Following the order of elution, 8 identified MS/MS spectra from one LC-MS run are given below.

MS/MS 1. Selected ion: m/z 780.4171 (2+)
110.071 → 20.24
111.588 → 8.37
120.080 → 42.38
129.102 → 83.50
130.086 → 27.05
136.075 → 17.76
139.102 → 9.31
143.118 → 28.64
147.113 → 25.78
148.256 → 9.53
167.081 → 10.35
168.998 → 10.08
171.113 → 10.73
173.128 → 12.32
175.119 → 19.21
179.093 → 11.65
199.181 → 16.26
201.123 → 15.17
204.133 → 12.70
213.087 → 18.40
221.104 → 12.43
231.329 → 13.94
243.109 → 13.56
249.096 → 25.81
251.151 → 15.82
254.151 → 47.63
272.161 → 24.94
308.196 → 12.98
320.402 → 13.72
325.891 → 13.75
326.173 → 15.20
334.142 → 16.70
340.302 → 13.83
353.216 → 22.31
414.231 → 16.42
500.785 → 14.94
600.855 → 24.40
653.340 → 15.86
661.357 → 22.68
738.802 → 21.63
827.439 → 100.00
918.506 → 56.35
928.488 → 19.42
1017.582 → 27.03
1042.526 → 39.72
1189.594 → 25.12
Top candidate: GITVFNTPGANANGVK (high, 90%)
Share of listed intensity explained: 48%; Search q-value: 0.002
Labelled peaks:
110.071 → 20.24 (?)
111.588 → 8.37 (?)
120.080 → 42.38 (imm F)
129.102 → 83.50 (y1-H2O)
130.086 → 27.05 (y1-NH3)
136.075 → 17.76 (?)
139.102 → 9.31 (?)
143.118 → 28.64 (a2)
147.113 → 25.78 (y1)
148.256 → 9.53 (?)
167.081 → 10.35 (?)
168.998 → 10.08 (?)
171.113 → 10.73 (b2)
173.128 → 12.32 (?)
175.119 → 19.21 (?)
179.093 → 11.65 (?)
199.181 → 16.26 (?)
201.123 → 15.17 (?)
204.133 → 12.70 (?)
213.087 → 18.40 (?)
221.104 → 12.43 (?)
231.329 → 13.94 (?)
243.109 → 13.56 (int(GAN))
249.096 → 25.81 (?)
251.151 → 15.82 (?)
254.151 → 47.63 (b3-H2O)
272.161 → 24.94 (b3)
308.196 → 12.98 (?)
320.402 → 13.72 (?)
325.891 → 13.75 (?)
326.173 → 15.20 (?)
334.142 → 16.70 (?)
340.302 → 13.83 (?)
353.216 → 22.31 (b4-H2O)
414.231 → 16.42 (?)
500.785 → 14.94 (?)
600.855 → 24.40 (?)
653.340 → 15.86 (?)
661.357 → 22.68 (?)
738.802 → 21.63 (?)
827.439 → 100.00 (y9)
918.506 → 56.35 (?)
928.488 → 19.42 (y10)
1017.582 → 27.03 (?)
1042.526 → 39.72 (y11)
1189.594 → 25.12 (y12)

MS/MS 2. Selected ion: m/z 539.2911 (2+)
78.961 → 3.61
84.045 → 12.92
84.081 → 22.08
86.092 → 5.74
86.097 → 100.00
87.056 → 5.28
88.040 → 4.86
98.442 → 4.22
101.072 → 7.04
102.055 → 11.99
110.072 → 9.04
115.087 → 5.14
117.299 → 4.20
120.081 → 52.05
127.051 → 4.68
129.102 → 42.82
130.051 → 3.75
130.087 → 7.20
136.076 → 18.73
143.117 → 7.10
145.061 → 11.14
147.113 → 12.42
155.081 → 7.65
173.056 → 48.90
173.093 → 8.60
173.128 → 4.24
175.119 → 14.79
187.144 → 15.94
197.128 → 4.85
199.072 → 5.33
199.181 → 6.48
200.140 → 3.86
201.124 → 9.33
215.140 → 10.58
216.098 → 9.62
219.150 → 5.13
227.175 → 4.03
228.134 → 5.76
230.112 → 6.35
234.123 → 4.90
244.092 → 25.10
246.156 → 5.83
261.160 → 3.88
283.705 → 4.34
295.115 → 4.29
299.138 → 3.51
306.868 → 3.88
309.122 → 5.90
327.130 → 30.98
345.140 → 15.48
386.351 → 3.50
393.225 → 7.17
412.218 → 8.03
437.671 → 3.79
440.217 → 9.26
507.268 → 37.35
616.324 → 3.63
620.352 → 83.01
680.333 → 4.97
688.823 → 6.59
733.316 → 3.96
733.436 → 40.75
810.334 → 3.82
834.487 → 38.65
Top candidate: DGATILNFAR (very high, 99%)
Share of listed intensity explained: 69%; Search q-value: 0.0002
Labelled peaks:
78.961 → 3.61 (?)
84.045 → 12.92 (?)
84.081 → 22.08 (?)
86.092 → 5.74 (?)
86.097 → 100.00 (imm L/I)
87.056 → 5.28 (imm N)
88.040 → 4.86 (a1)
98.442 → 4.22 (?)
101.072 → 7.04 (?)
102.055 → 11.99 (?)
110.072 → 9.04 (?)
115.087 → 5.14 (?)
117.299 → 4.20 (?)
120.081 → 52.05 (imm F)
127.051 → 4.68 (?)
129.102 → 42.82 (?)
130.051 → 3.75 (?)
130.087 → 7.20 (?)
136.076 → 18.73 (?)
143.117 → 7.10 (?)
145.061 → 11.14 (a2)
147.113 → 12.42 (?)
155.081 → 7.65 (int(AT-H2O))
173.056 → 48.90 (b2)
173.093 → 8.60 (int(AT))
173.128 → 4.24 (?)
175.119 → 14.79 (y1)
187.144 → 15.94 (int(TI-CO))
197.128 → 4.85 (int(TI-H2O))
199.072 → 5.33 (?)
199.181 → 6.48 (int(IL-CO))
200.140 → 3.86 (int(LN-CO))
201.124 → 9.33 (?)
215.140 → 10.58 (int(TI))
216.098 → 9.62 (a3)
219.150 → 5.13 (?)
227.175 → 4.03 (int(IL))
228.134 → 5.76 (int(LN))
230.112 → 6.35 (int(GAT))
234.123 → 4.90 (?)
244.092 → 25.10 (b3)
246.156 → 5.83 (y2)
261.160 → 3.88 (?)
283.705 → 4.34 (?)
295.115 → 4.29 (?)
299.138 → 3.51 (?)
306.868 → 3.88 (?)
309.122 → 5.90 (?)
327.130 → 30.98 (b4-H2O)
345.140 → 15.48 (b4)
386.351 → 3.50 (?)
393.225 → 7.17 (y3)
412.218 → 8.03 (?)
437.671 → 3.79 (?)
440.217 → 9.26 (b5-H2O)
507.268 → 37.35 (y4)
616.324 → 3.63 (?)
620.352 → 83.01 (y5)
680.333 → 4.97 (?)
688.823 → 6.59 (?)
733.316 → 3.96 (?)
733.436 → 40.75 (y6)
810.334 → 3.82 (?)
834.487 → 38.65 (y7)

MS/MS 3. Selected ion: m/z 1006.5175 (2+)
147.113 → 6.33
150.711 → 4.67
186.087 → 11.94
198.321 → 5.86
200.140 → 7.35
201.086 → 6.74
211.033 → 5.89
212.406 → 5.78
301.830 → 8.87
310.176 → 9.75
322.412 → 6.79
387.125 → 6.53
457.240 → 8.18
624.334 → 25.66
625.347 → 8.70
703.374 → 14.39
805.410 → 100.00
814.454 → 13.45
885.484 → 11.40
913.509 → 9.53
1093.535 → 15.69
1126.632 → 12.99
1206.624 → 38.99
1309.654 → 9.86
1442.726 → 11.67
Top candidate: ANSAIIHGGYDPIPGSLMAK (high, 90%)
Share of listed intensity explained: 22%; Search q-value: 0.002
Labelled peaks:
147.113 → 6.33 (y1)
150.711 → 4.67 (?)
186.087 → 11.94 (b2)
198.321 → 5.86 (?)
200.140 → 7.35 (y2-H2O)
201.086 → 6.74 (?)
211.033 → 5.89 (?)
212.406 → 5.78 (?)
301.830 → 8.87 (?)
310.176 → 9.75 (?)
322.412 → 6.79 (?)
387.125 → 6.53 (?)
457.240 → 8.18 (b5)
624.334 → 25.66 (?)
625.347 → 8.70 (?)
703.374 → 14.39 (y7)
805.410 → 100.00 (?)
814.454 → 13.45 (?)
885.484 → 11.40 (?)
913.509 → 9.53 (y9)
1093.535 → 15.69 (?)
1126.632 → 12.99 (?)
1206.624 → 38.99 (?)
1309.654 → 9.86 (b13)
1442.726 → 11.67 (y14)

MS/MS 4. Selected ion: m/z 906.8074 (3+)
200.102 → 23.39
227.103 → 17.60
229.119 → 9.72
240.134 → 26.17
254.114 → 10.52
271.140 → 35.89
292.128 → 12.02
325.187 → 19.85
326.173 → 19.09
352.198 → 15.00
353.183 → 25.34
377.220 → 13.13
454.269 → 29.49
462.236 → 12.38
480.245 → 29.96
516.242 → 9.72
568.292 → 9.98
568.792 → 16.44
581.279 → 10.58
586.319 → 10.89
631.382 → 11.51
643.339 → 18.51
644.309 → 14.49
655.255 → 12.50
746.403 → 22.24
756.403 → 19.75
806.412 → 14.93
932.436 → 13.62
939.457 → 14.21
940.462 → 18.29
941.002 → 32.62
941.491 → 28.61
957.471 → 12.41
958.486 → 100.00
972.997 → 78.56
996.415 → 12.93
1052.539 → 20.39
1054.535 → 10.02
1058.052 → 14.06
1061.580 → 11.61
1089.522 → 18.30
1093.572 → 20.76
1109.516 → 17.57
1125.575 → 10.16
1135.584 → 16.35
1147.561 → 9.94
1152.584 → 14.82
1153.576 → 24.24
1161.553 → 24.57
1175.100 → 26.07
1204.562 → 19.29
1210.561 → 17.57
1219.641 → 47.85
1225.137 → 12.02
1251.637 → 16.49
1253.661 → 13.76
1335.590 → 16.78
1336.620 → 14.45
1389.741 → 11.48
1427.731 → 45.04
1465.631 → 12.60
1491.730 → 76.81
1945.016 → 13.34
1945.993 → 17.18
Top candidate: QAAVYAGIPVEKPALTLNNLC(cam)GSGM(ox)K (high, 90%)
Share of listed intensity explained: 43%; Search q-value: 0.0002
Labelled peaks:
200.102 → 23.39 (b2)
227.103 → 17.60 (?)
229.119 → 9.72 (?)
240.134 → 26.17 (?)
254.114 → 10.52 (b3-NH3)
271.140 → 35.89 (b3)
292.128 → 12.02 (int(YAG))
325.187 → 19.85 (?)
326.173 → 19.09 (int(PVE))
352.198 → 15.00 (b4-H2O)
353.183 → 25.34 (b4-NH3)
377.220 → 13.13 (?)
454.269 → 29.49 (int(PVEK))
462.236 → 12.38 (?)
480.245 → 29.96 (?)
516.242 → 9.72 (b5-NH3)
568.292 → 9.98 (?)
568.792 → 16.44 (?)
581.279 → 10.58 (?)
586.319 → 10.89 (?)
631.382 → 11.51 (?)
643.339 → 18.51 (?)
644.309 → 14.49 (b7-NH3)
655.255 → 12.50 (y6)
746.403 → 22.24 (?)
756.403 → 19.75 (b8-H2O)
806.412 → 14.93 (?)
932.436 → 13.62 (?)
939.457 → 14.21 (?)
940.462 → 18.29 (?)
941.002 → 32.62 (y18-CH4SO^2+)
941.491 → 28.61 (?)
957.471 → 12.41 (?)
958.486 → 100.00 (?)
972.997 → 78.56 (y18^2+)
996.415 → 12.93 (y9)
1052.539 → 20.39 (?)
1054.535 → 10.02 (?)
1058.052 → 14.06 (y20^2+)
1061.580 → 11.61 (?)
1089.522 → 18.30 (?)
1093.572 → 20.76 (y21^2+)
1109.516 → 17.57 (y10)
1125.575 → 10.16 (?)
1135.584 → 16.35 (?)
1147.561 → 9.94 (?)
1152.584 → 14.82 (?)
1153.576 → 24.24 (?)
1161.553 → 24.57 (?)
1175.100 → 26.07 (y22^2+)
1204.562 → 19.29 (?)
1210.561 → 17.57 (y11)
1219.641 → 47.85 (?)
1225.137 → 12.02 (?)
1251.637 → 16.49 (y24-NH3^2+)
1253.661 → 13.76 (?)
1335.590 → 16.78 (?)
1336.620 → 14.45 (?)
1389.741 → 11.48 (?)
1427.731 → 45.04 (y14-CH4SO)
1465.631 → 12.60 (?)
1491.730 → 76.81 (y14)
1945.016 → 13.34 (?)
1945.993 → 17.18 (?)

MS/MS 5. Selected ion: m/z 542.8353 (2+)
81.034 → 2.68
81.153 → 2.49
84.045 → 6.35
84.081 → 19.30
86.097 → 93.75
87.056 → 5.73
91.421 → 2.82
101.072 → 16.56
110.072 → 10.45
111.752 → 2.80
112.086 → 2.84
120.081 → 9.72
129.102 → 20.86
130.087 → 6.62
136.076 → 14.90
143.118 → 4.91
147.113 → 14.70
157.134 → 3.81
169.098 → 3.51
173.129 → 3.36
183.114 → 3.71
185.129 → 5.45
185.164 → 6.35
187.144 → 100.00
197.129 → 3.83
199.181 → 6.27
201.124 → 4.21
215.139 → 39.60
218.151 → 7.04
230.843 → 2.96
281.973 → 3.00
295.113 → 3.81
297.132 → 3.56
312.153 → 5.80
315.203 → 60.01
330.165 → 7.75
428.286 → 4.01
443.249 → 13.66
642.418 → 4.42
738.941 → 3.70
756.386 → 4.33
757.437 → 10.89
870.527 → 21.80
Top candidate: TLLDTLIPAK (very high, 99%)
Share of listed intensity explained: 75%; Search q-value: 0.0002
Labelled peaks:
81.034 → 2.68 (?)
81.153 → 2.49 (?)
84.045 → 6.35 (?)
84.081 → 19.30 (imm K-NH3)
86.097 → 93.75 (imm L/I)
87.056 → 5.73 (?)
91.421 → 2.82 (?)
101.072 → 16.56 (?)
110.072 → 10.45 (?)
111.752 → 2.80 (?)
112.086 → 2.84 (?)
120.081 → 9.72 (?)
129.102 → 20.86 (y1-H2O)
130.087 → 6.62 (y1-NH3)
136.076 → 14.90 (?)
143.118 → 4.91 (?)
147.113 → 14.70 (y1)
157.134 → 3.81 (?)
169.098 → 3.51 (int(PA))
173.129 → 3.36 (?)
183.114 → 3.71 (?)
185.129 → 5.45 (?)
185.164 → 6.35 (?)
187.144 → 100.00 (a2)
197.129 → 3.83 (b2-H2O)
199.181 → 6.27 (?)
201.124 → 4.21 (y2-NH3)
215.139 → 39.60 (b2)
218.151 → 7.04 (y2)
230.843 → 2.96 (?)
281.973 → 3.00 (?)
295.113 → 3.81 (?)
297.132 → 3.56 (?)
312.153 → 5.80 (int(LDT-H2O))
315.203 → 60.01 (y3)
330.165 → 7.75 (int(LDT))
428.286 → 4.01 (y4)
443.249 → 13.66 (b4)
642.418 → 4.42 (y6)
738.941 → 3.70 (?)
756.386 → 4.33 (?)
757.437 → 10.89 (?)
870.527 → 21.80 (y8)

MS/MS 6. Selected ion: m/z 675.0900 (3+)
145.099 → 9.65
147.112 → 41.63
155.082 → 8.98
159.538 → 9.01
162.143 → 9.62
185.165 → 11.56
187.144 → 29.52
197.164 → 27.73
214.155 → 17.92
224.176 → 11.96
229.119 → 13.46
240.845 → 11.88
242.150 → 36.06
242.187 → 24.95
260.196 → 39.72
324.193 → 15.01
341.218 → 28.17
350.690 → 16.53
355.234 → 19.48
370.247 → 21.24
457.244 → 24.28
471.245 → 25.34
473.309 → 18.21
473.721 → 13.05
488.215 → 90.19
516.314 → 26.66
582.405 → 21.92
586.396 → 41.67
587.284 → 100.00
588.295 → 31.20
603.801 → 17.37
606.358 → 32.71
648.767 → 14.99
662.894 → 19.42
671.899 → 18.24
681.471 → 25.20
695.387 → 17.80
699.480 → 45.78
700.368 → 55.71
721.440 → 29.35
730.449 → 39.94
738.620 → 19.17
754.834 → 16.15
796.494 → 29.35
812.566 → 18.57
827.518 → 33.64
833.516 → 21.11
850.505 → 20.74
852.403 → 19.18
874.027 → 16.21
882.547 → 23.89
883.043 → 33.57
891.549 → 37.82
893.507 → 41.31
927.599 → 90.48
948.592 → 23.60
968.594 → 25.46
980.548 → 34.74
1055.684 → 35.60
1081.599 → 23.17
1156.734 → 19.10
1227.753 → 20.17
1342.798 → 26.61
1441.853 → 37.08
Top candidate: KIQIVVDATKDLLLNVLK (very high, 99%)
Share of listed intensity explained: 55%; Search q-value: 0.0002
Labelled peaks:
145.099 → 9.65 (?)
147.112 → 41.63 (y1)
155.082 → 8.98 (?)
159.538 → 9.01 (?)
162.143 → 9.62 (?)
185.165 → 11.56 (?)
187.144 → 29.52 (?)
197.164 → 27.73 (?)
214.155 → 17.92 (int(IQ-CO))
224.176 → 11.96 (b2-H2O)
229.119 → 13.46 (int(DL))
240.845 → 11.88 (?)
242.150 → 36.06 (int(IQ))
242.187 → 24.95 (b2)
260.196 → 39.72 (y2)
324.193 → 15.01 (?)
341.218 → 28.17 (int(QIV))
350.690 → 16.53 (?)
355.234 → 19.48 (int(IQI))
370.247 → 21.24 (b3)
457.244 → 24.28 (?)
471.245 → 25.34 (?)
473.309 → 18.21 (y4)
473.721 → 13.05 (?)
488.215 → 90.19 (?)
516.314 → 26.66 (?)
582.405 → 21.92 (b5)
586.396 → 41.67 (y5)
587.284 → 100.00 (?)
588.295 → 31.20 (?)
603.801 → 17.37 (?)
606.358 → 32.71 (b11^2+)
648.767 → 14.99 (?)
662.894 → 19.42 (b12^2+)
671.899 → 18.24 (y12^2+)
681.471 → 25.20 (b6)
695.387 → 17.80 (?)
699.480 → 45.78 (y6)
700.368 → 55.71 (?)
721.440 → 29.35 (y13^2+)
730.449 → 39.94 (?)
738.620 → 19.17 (?)
754.834 → 16.15 (?)
796.494 → 29.35 (b7)
812.566 → 18.57 (y7)
827.518 → 33.64 (y15^2+)
833.516 → 21.11 (?)
850.505 → 20.74 (b8-NH3)
852.403 → 19.18 (?)
874.027 → 16.21 (b16-NH3^2+)
882.547 → 23.89 (b16^2+)
883.043 → 33.57 (y16-NH3^2+)
891.549 → 37.82 (y16^2+)
893.507 → 41.31 (?)
927.599 → 90.48 (y8)
948.592 → 23.60 (?)
968.594 → 25.46 (b9)
980.548 → 34.74 (?)
1055.684 → 35.60 (y9)
1081.599 → 23.17 (?)
1156.734 → 19.10 (y10)
1227.753 → 20.17 (y11)
1342.798 → 26.61 (y12)
1441.853 → 37.08 (y13)

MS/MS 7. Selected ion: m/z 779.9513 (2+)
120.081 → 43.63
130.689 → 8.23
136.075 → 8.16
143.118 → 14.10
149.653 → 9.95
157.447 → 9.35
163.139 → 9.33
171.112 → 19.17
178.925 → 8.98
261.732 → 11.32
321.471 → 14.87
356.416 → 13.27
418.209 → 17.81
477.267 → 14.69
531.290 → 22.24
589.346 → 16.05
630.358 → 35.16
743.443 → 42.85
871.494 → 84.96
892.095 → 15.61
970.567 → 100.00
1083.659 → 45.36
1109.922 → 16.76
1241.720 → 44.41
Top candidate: VAFGTLVQLVLENR (very high, 99%)
Share of listed intensity explained: 75%; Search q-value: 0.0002
Labelled peaks:
120.081 → 43.63 (imm F)
130.689 → 8.23 (?)
136.075 → 8.16 (?)
143.118 → 14.10 (a2)
149.653 → 9.95 (?)
157.447 → 9.35 (?)
163.139 → 9.33 (?)
171.112 → 19.17 (b2)
178.925 → 8.98 (?)
261.732 → 11.32 (?)
321.471 → 14.87 (?)
356.416 → 13.27 (?)
418.209 → 17.81 (y3)
477.267 → 14.69 (?)
531.290 → 22.24 (y4)
589.346 → 16.05 (?)
630.358 → 35.16 (y5)
743.443 → 42.85 (y6)
871.494 → 84.96 (y7)
892.095 → 15.61 (?)
970.567 → 100.00 (y8)
1083.659 → 45.36 (y9)
1109.922 → 16.76 (?)
1241.720 → 44.41 (y11)

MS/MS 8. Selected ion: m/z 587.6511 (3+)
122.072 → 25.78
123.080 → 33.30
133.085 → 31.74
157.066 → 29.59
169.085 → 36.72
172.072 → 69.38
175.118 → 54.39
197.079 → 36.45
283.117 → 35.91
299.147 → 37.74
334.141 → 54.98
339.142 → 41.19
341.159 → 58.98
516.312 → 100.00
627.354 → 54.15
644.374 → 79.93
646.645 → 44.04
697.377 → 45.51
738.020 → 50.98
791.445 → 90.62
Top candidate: GNAPAIFGEIFQLLDR (high, 90%)
Share of listed intensity explained: 50%; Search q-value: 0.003
Labelled peaks:
122.072 → 25.78 (?)
123.080 → 33.30 (?)
133.085 → 31.74 (?)
157.066 → 29.59 (?)
169.085 → 36.72 (?)
172.072 → 69.38 (b2)
175.118 → 54.39 (y1)
197.079 → 36.45 (?)
283.117 → 35.91 (?)
299.147 → 37.74 (?)
334.141 → 54.98 (int(FGE))
339.142 → 41.19 (?)
341.159 → 58.98 (?)
516.312 → 100.00 (y4)
627.354 → 54.15 (y5-NH3)
644.374 → 79.93 (y5)
646.645 → 44.04 (?)
697.377 → 45.51 (?)
738.020 → 50.98 (?)
791.445 → 90.62 (y6)

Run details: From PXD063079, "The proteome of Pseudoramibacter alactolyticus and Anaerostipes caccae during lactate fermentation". Species in the dataset: Anaerostipes caccae and Pseudoramibacter alactolyticus. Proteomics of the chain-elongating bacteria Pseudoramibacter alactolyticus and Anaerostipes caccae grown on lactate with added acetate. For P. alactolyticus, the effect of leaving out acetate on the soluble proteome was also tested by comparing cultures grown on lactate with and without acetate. Mid-exponential cell pellets lysed by bead beating in deoxycholate/B-PER, TCA precipitation, reduction/alkylation, trypsin digestion, C18 tip cleanup; label-free nanoLC-MS/MS on Q Exactive, C18, positive mode, Top10 DDA. Recorded for this sample: material: cells; time: mid-exponential phase. Protease: trypsin. Acquisition: HCD on Q Exactive.